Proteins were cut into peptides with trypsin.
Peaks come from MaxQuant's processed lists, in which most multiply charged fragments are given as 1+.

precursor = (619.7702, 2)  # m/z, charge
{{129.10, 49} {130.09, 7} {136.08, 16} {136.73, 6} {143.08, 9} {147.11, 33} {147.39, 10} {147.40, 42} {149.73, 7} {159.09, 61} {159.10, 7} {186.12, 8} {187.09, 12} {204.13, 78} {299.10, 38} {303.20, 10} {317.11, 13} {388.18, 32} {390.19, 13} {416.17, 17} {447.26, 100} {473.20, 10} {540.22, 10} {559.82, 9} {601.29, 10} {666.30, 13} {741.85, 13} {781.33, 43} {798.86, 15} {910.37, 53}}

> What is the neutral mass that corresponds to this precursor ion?
Using (m/z − 1.00728) × 2, the mass is 1237.526 Da.

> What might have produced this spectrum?
AAWEDFENEK [0.99]

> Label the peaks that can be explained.
129.10 y1-H2O, 130.09 y1-NH3, 143.08 b2, 147.11 y1, 159.09 Imm-W, 390.19 y3, 540.22 y8-NH3 2+, 666.30 y5, 781.33 y6, 910.37 y7